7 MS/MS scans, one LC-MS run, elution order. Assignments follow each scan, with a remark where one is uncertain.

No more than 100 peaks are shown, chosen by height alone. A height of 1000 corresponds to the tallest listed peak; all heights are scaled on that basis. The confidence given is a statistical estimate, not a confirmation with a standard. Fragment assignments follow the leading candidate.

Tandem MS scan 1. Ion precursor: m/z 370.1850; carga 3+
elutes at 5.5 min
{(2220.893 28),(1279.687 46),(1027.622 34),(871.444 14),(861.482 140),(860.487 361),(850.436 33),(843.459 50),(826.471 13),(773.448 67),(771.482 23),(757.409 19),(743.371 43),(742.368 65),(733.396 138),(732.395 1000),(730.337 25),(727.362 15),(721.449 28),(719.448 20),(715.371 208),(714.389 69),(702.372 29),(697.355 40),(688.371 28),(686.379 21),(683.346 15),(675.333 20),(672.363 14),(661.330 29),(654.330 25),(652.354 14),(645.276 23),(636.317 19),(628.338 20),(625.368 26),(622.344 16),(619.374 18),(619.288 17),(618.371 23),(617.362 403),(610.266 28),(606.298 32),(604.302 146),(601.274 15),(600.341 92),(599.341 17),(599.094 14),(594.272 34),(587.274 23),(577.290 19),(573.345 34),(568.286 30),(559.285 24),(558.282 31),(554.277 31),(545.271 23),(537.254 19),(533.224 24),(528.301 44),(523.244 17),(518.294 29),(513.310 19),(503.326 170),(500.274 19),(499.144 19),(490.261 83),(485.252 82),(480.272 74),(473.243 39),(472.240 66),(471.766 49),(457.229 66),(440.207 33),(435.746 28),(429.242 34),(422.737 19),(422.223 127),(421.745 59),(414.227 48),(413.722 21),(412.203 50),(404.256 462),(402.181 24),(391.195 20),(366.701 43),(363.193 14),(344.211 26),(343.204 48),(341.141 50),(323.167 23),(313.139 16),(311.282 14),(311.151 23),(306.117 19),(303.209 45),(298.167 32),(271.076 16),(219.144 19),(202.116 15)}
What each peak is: [(366.701, "y6++"), (472.240, "b5-H2O"), (473.243, "b5-H2O iso1"), (490.261, "b5"), (601.274, "b6-H2O"), (619.288, "b6"), (714.389, "b7-H2O"), (715.371, "y6-NH3"), (732.395, "b7"), (733.396, "b7 iso1")]
Best candidate: STTSLELDSR
Probability correct: 0.30
Not ruled out: NSGFVFNLNP, 0.25; none of these, 0.45
Another sequence also explains some of the peaks.
Likely also present: FVKDNVTKR (3+), giving y2 303.209, y3 404.256, y4 503.326, b5 604.302, y7 860.487

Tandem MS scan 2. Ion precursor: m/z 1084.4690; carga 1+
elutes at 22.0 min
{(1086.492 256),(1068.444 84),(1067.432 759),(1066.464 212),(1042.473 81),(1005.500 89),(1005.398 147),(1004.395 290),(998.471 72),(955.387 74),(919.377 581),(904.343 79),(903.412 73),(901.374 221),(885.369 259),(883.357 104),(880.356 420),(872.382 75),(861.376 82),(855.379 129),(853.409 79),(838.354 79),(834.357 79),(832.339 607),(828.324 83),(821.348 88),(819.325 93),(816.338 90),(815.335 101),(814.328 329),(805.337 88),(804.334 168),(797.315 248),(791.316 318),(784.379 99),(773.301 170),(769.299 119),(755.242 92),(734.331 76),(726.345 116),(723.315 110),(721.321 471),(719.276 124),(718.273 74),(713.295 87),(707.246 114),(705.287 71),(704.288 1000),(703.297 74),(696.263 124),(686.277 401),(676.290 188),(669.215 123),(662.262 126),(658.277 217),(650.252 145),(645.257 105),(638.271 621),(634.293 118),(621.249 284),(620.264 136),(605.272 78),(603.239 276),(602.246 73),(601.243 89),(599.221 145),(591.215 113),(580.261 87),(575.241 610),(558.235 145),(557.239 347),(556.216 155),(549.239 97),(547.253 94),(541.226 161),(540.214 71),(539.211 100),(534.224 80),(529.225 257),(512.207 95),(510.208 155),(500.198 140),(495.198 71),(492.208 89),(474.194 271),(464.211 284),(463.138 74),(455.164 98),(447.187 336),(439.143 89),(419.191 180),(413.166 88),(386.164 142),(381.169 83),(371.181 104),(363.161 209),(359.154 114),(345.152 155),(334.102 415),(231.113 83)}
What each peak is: [(334.102, "b3"), (345.152, "internal CIQ"), (363.161, "y3-H2O"), (371.181, "internal IQE"), (381.169, "y3"), (386.164, "internal QEQ"), (419.191, "a4"), (447.187, "b4"), (474.194, "internal ECIQ"), (492.208, "y4-H2O"), (510.208, "y4"), (547.253, "a5"), (557.239, "b5-H2O"), (558.235, "b5-H2O iso1"), (575.241, "b5"), (620.264, "y5-H2O"), (621.249, "y5-NH3"), (638.271, "y5"), (676.290, "a6"), (686.277, "b6-H2O"), (704.288, "b6"), (705.287, "b6 iso1"), (734.331, "y6-NH3"), (804.334, "a7"), (805.337, "a7 iso1"), (814.328, "b7-H2O"), (815.335, "b7-H2O iso1"), (816.338, "b7-H2O iso2"), (832.339, "b7"), (901.374, "b8-H2O"), (919.377, "b8"), (1066.464, "parent-H2O"), (1067.432, "parent-NH3"), (1068.444, "parent-NH3 iso1")]
Best candidate: TECIQEQSF
Probability correct: 0.90

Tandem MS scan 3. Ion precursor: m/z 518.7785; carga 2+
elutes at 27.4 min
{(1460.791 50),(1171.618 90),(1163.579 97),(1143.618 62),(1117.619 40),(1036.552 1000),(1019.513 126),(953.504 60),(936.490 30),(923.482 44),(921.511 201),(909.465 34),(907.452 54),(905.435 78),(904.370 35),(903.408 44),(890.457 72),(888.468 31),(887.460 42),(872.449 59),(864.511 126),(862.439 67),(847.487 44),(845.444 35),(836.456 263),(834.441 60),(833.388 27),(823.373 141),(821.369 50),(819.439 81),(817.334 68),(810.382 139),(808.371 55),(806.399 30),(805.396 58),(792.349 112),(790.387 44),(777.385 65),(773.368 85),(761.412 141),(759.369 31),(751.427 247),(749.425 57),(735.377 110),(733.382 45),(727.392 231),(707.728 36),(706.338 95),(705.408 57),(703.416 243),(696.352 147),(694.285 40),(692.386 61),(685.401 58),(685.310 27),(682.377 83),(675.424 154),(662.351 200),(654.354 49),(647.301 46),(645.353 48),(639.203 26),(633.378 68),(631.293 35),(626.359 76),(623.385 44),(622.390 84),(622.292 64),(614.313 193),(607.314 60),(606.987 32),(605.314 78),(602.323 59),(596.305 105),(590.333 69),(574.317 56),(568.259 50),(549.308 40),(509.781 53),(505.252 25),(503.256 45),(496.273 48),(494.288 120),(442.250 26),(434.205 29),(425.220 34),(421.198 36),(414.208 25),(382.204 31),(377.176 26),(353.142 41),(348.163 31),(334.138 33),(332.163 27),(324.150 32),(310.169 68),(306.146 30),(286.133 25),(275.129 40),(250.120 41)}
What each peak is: [(286.133, "b3"), (310.169, "y2"), (494.288, "y4"), (509.781, "parent-H2O++"), (596.305, "b6-H2O"), (614.313, "b6"), (622.390, "y5"), (623.385, "y5 iso1"), (727.392, "b7"), (751.427, "y6"), (847.487, "y7-NH3"), (864.511, "y7"), (872.449, "b8-H2O"), (890.457, "b8"), (921.511, "y8"), (1036.552, "parent")]
Best candidate: DGLEKAIYK
Probability correct: 0.90

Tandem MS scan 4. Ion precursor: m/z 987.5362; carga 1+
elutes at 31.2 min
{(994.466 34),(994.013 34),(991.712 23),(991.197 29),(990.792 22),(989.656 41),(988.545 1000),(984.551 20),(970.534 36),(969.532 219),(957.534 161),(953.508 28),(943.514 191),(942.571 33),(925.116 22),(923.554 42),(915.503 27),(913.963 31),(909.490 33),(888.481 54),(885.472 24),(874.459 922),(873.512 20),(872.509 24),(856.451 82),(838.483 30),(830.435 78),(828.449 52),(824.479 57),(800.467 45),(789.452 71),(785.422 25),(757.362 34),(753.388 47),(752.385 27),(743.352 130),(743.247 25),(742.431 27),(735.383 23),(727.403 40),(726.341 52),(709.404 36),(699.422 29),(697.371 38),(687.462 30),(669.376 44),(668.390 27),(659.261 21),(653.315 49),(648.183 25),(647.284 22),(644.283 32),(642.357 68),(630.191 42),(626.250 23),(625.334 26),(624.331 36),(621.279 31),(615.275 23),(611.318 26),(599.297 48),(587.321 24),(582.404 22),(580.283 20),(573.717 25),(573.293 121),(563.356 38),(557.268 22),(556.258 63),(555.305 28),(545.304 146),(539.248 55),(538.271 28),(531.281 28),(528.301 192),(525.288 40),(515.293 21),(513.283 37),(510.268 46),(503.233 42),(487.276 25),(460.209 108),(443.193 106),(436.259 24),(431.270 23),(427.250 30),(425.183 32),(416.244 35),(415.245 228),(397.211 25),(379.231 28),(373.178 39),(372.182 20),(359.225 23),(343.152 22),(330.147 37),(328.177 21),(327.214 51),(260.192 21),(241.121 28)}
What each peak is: [(373.178, "b3"), (415.245, "y4"), (416.244, "y4 iso1"), (460.209, "b4"), (545.304, "a5"), (556.258, "b5-NH3"), (557.268, "b5-NH3 iso1"), (573.293, "b5"), (653.315, "b6-NH3"), (752.385, "b7-NH3"), (828.449, "a8"), (856.451, "b8"), (969.532, "parent-H2O"), (970.534, "parent-H2O iso1")]
Best candidate: TRDSLPVSL
Probability correct: 0.90

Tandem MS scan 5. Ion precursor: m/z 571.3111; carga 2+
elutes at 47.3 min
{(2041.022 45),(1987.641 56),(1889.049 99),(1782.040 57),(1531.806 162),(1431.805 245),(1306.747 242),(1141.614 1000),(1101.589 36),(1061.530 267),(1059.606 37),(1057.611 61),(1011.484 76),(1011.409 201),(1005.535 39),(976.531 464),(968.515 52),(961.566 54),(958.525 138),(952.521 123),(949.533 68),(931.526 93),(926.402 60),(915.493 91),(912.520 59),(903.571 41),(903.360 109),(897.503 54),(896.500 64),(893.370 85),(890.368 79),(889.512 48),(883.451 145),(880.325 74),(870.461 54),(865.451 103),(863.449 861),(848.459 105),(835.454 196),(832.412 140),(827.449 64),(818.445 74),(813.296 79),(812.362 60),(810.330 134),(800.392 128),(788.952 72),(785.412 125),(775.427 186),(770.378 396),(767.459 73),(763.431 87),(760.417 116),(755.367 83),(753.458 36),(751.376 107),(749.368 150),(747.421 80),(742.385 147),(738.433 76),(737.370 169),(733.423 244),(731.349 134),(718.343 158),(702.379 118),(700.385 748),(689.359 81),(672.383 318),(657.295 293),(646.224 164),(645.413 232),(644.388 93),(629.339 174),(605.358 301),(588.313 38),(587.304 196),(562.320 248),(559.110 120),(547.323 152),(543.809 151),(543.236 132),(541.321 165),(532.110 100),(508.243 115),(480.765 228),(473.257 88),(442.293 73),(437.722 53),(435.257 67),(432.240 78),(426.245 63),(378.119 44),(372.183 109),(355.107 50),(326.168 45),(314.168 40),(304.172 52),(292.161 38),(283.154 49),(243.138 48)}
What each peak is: no ion series assigned
Best candidate: no reliable match

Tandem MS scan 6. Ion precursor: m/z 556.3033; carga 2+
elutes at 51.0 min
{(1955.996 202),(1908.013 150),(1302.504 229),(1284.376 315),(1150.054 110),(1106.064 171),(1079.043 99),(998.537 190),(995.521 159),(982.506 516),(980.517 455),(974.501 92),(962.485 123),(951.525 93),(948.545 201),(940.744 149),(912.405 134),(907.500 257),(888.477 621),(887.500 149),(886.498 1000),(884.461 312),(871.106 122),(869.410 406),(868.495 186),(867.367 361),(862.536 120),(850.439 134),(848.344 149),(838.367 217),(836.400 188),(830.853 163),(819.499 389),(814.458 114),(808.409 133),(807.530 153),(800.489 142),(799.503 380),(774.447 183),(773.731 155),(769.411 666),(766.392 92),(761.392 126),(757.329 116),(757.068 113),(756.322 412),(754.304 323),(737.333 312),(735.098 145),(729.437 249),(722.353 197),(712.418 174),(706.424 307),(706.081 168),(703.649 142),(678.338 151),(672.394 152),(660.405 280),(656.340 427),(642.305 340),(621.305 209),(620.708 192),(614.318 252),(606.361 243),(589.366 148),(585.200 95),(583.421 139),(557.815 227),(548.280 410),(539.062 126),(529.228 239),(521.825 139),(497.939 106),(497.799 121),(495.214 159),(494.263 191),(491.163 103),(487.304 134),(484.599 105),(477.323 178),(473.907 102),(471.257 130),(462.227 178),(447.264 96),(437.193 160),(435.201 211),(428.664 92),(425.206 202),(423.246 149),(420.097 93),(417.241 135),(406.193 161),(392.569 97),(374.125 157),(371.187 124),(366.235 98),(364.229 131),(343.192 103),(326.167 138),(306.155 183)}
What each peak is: [(326.167, "y3-NH3"), (343.192, "y3"), (406.193, "b3"), (656.340, "b5"), (706.424, "y6"), (769.411, "b6"), (819.499, "y7"), (948.545, "y8"), (962.485, "b8-H2O"), (980.517, "b8")]
Best candidate: YEILHLPNL
Probability correct: 0.90

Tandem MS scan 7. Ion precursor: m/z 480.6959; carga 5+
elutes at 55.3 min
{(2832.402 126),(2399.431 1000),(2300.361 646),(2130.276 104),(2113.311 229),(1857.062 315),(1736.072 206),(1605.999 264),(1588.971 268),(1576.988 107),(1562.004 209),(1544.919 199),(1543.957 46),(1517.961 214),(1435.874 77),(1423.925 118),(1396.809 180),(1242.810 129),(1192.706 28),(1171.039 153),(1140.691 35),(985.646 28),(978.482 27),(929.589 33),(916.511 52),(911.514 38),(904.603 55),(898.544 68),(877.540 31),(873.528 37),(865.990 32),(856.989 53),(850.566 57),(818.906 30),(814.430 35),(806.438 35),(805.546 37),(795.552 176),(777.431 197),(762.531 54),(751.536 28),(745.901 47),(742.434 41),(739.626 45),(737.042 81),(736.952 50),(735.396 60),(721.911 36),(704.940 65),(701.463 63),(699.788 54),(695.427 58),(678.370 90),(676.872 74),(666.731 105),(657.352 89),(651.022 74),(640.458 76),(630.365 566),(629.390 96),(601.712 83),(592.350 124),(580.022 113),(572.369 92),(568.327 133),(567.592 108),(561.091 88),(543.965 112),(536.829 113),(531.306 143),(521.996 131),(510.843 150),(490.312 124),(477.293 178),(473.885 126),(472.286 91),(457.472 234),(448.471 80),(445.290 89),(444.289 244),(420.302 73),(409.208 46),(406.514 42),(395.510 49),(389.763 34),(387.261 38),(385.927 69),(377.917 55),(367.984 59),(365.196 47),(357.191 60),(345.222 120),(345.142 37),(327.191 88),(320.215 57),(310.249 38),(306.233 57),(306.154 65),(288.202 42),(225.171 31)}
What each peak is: [(357.191, "internal WGL"), (365.196, "internal RAH"), (387.261, "y3"), (389.763, "b6-NH3++"), (444.289, "y4"), (445.290, "y4 iso1"), (477.293, "parent-NH3^5"), (592.350, "y9++"), (630.365, "y5"), (777.431, "y6"), (795.552, "b6"), (985.646, "b8-H2O"), (1396.809, "y11"), (1605.999, "b13-NH3"), (1857.062, "y15-NH3"), (2113.311, "y17-NH3"), (2130.276, "y17"), (2399.431, "parent")]
Best candidate: RLKKIRAHRGLRHFWGLRV
Probability correct: 0.90

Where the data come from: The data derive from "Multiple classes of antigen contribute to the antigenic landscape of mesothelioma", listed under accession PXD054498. The specimen is from Homo sapiens. The sample: material: pleural effusion cells; clinical group: epithelioid malignant pleural mesothelioma; extract: HLA class I peptides (W6/32 immunoprecipitation). Was there a digestion step? No, the peptides were measured without protease treatment. For these measurements the instrument was Bruker Daltonics timsTOF series.